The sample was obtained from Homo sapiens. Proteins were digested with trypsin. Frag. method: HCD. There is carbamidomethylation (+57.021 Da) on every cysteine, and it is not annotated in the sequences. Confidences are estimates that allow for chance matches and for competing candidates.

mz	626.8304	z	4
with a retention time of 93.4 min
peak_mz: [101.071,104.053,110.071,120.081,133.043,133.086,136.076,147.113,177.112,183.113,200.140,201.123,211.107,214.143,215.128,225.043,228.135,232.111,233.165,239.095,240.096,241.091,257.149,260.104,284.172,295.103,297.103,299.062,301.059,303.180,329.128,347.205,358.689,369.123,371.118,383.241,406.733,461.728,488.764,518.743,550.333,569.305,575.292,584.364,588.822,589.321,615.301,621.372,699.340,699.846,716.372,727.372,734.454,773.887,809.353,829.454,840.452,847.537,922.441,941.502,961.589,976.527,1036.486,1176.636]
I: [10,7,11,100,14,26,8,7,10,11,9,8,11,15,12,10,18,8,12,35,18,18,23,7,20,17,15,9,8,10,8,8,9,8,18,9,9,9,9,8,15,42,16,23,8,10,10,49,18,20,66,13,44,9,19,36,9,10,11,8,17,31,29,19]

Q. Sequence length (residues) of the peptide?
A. 21 amino acid residues.

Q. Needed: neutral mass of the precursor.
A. Neutral mass: 2503.292 Da; formula: (m/z − 1.00728) × 4.

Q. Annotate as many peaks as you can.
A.
m/z 147.113: y1 +K
m/z 284.172: y2 +H
m/z 383.241: y3 +V
m/z 569.305: y5 +GE
m/z 716.372: y6 +F
m/z 358.689: y6 2+
m/z 829.454: y7 +L
m/z 976.527: y8 +F
m/z 488.764: y8 2+
m/z 1176.636: y10 +SL
m/z 588.822: y10 2+
m/z 228.135: b2 +LN
m/z 727.372: b6
m/z 840.452: b7 +L
m/z 941.502: b8 +T
m/z 615.301: b10 2+ +QC
m/z 699.340: y6-NH3
m/z 773.887: y13-NH3 2+
m/z 211.107: b2-NH3
m/z 699.846: b12-NH3 2+
m/z 200.140: a2
m/z 183.113: SL-H2O internal
m/z 201.123: SL internal
m/z 232.111: CV-CO internal
m/z 260.104: CV internal
m/z 101.071: Q immonium
m/z 110.071: H immonium
m/z 120.081: F immonium
m/z 133.043: C(cam) immonium
m/z 589.321: y10 2+ M+1

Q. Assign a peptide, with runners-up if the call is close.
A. LNDLRDLTQCVSLFLFGEVHK (prob. 0.99)

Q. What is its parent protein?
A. Protein MCM10 homolog (MCM10, Q7L590), residues 320 to 340.

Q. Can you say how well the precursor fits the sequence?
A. theoretical_mz=626.8296; error=+1.3 ppm.

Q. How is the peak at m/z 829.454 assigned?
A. m/z 829.454 = y7; the last 7 residues (LFGEVHK), charge 1+.